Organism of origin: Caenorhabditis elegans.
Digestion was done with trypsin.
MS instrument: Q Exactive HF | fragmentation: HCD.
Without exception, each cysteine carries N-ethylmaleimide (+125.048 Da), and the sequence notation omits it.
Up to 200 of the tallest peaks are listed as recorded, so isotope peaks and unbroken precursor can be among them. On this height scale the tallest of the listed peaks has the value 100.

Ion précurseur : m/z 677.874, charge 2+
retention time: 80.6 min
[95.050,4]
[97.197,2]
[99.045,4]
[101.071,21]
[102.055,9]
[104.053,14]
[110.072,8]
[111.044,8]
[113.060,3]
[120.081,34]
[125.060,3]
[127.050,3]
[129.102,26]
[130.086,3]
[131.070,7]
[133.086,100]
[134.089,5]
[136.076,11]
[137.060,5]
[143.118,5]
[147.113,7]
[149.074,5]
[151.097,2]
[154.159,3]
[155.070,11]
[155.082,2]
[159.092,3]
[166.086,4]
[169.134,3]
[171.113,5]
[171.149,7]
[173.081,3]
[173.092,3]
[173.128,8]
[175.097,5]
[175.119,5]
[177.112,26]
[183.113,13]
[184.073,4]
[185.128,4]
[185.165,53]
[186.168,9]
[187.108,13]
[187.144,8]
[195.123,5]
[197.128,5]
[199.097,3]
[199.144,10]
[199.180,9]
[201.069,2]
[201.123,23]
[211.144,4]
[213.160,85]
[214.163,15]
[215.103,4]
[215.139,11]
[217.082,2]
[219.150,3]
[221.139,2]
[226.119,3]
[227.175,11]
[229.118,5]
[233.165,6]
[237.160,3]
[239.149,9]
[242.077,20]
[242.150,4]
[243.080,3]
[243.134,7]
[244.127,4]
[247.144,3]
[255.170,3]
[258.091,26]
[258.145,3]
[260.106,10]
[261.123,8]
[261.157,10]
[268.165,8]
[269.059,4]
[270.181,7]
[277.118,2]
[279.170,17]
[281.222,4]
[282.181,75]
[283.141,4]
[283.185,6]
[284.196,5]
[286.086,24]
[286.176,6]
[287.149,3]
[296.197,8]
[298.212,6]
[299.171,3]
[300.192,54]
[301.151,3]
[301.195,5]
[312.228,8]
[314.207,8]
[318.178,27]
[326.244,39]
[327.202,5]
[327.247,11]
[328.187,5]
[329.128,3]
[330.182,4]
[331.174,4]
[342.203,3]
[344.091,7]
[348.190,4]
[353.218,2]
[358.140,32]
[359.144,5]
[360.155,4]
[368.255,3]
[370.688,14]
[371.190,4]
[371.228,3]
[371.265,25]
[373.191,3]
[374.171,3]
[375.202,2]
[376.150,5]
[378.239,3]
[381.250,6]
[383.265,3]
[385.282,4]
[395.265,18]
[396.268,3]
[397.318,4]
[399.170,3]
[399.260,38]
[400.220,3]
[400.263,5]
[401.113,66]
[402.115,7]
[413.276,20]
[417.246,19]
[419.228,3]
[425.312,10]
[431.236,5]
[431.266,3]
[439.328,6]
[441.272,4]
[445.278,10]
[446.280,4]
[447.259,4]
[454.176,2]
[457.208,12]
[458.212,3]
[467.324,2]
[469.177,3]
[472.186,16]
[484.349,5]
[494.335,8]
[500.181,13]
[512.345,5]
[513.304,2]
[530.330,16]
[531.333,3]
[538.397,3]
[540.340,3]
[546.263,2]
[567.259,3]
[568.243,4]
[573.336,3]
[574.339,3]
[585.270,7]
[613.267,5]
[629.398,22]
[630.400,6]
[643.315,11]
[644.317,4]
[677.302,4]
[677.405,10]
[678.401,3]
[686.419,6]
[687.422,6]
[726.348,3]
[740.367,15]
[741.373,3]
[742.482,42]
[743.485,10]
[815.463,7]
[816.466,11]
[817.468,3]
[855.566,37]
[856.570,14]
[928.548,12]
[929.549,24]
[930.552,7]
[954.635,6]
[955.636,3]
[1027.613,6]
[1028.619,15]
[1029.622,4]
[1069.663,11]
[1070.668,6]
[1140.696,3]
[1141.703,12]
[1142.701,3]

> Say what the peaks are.
y1-H2O 129.102, y1-NH3 130.086, y1 147.113, y2-NH3 244.127, a2 258.091, y2 261.157, internal LVG 270.181, b2 286.086, y3-NH3 301.151, internal VLV 312.228, y3 318.178, internal VII 326.244, internal VII 13C 327.247, internal DVI 328.187, y4-NH3 400.220, b3 401.113, b3 13C 402.115, y4 417.246, internal VIIV 425.312, internal IIVL 439.328, internal DVII 441.272, a4 472.186, b4 500.181, y5-NH3 513.304, y5 530.330, y5 13C 531.333, a5 585.270, b5 613.267, y6 629.398, y6 13C 630.400, b6 726.348, y7 742.482, y7 13C 743.485, y8 855.566, y8 13C 856.570, y9 954.635, y9 13C 955.636, y10 1069.663, y10 13C 1070.668

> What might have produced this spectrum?
#1 GCDVIIVLVGNK [99%]

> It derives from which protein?
Ras-related protein rab-6.1 (rab-6.1, P34213), residues 114 to 125.

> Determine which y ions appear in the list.
y1, y2, y3, y4, y5, y6, y7, y8, y9 and y10.